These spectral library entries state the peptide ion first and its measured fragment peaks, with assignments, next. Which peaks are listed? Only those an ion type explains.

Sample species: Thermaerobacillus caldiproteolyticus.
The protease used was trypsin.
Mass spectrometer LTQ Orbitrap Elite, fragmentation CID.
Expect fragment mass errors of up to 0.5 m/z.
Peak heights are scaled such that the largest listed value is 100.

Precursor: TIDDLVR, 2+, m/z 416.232
175.03	2	y1
187.06	36	a2
215.02	22	b2
330.09	3	b3
502.27	4	y4
503.24	1	y4 13C
617.31	100	y5
618.30	21	y5 13C
Conf.: fairly confident

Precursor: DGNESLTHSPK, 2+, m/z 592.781
244.15	11	y2
269.13	4	b3-H2O
287.23	4	b3
331.20	15	y3
416.10	7	b4
450.01	10	y8 2+
468.21	8	y4
503.20	4	b5
507.00	15	y9 2+
535.48	96	y10 2+
551.33	3	y5-H2O
552.29	5	y5-NH3
569.39	20	y5
570.31	8	y5 13C
584.14	100	parent-H2O 2+
682.41	18	y6
683.41	8	y6 13C
751.47	9	y7-H2O
769.44	41	y7
770.43	15	y7 13C
836.39	5	b8-H2O
854.44	8	b8
855.39	4	b8 13C
898.53	10	y8
899.52	4	y8 13C
924.47	5	b9-NH3
941.50	12	b9
942.47	6	b9 13C
Conf.: confident

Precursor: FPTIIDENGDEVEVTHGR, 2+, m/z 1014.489
328.18	16	b3-H2O
369.26	21	y3
441.27	16	b4-H2O
459.24	13	b4
470.24	62	y4
471.24	16	y4 13C
544.53	16	a5
554.34	14	b5-H2O
569.32	36	y5
570.26	12	y5 13C
687.44	41	b6
698.36	69	y6
699.41	28	y6 13C
785.46	20	y14 2+
797.50	42	y7
841.90	16	y15 2+
908.57	13	y8-H2O
926.57	75	y8
927.54	34	y8 13C
930.37	13	b8
941.25	41	y17 2+
1041.61	19	y9
1042.58	13	y9 13C
1098.58	73	y10
1099.68	37	y10 13C
1102.52	33	b10
1103.62	16	b10 13C
1212.62	61	y11
1323.71	22	y12-H2O
1324.70	18	y12-H2O 13C
1341.75	81	y12
1342.73	53	y12 13C
1456.78	100	y13
1457.76	63	y13 13C
1558.83	13	b14
1569.85	64	y14
1570.86	56	y14 13C
1783.99	13	y16
1797.00	12	b16
Conf.: confident